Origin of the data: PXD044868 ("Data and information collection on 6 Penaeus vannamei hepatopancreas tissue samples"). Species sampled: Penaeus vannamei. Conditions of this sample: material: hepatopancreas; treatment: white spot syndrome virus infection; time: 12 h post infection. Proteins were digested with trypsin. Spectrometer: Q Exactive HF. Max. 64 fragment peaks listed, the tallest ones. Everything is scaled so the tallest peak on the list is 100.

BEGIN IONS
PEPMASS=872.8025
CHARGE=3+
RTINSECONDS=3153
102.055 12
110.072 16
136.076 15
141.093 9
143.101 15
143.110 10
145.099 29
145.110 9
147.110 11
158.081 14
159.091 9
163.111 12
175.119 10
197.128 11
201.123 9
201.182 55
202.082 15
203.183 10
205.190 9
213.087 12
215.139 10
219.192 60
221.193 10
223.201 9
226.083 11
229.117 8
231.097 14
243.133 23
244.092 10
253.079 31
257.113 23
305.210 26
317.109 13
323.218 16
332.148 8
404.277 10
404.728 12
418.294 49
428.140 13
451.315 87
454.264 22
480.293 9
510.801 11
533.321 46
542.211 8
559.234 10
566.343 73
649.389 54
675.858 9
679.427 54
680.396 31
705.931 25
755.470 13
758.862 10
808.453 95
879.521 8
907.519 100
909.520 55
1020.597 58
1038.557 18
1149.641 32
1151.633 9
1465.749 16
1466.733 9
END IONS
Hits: {"[iTRAQ8plex]-IDFQVIENSDLETEIDK[iTRAQ8plex]": "99%"}
Modified residues: an iTRAQ 8-plex tag on the N-terminus and an iTRAQ 8-plex tag on K17 | Chemical formula: C101[13C]14H186N26[15N]2O40 | Matched intensity: 59% | Bond coverage: 13 of 16 | From protein: Condensation domain-containing protein (C7M84_016703, A0A3R7Q3T0) | Position in protein: 150-166 | Protein's organism: Penaeus vannamei
Fragment assignments: b5 = 907.519 | b4 = 808.453 | y1 = 451.315 | y2 = 566.343 | b6 = 1020.597 | y5 = 909.520 | y3 = 679.427 | b1 = 418.294 | b2 = 533.321 | b7 = 1149.641 | b3 = 680.396 | cleaved tag = 305.210 | internal-IE = 243.133 | y6 = 1038.557 | b10 = 1465.749 | internal-NS = 202.082 | internal-ET = 231.097 | internal-NSD = 317.109 | imm. E = 102.055 | internal-ET-H2O = 213.087 | internal-EN-H2O = 226.083 | internal-EN = 244.092 | internal-IE-CO = 215.139 | internal-DL-CO = 201.123 | y7 = 1151.633 | internal-DL = 229.117 | a5 = 879.521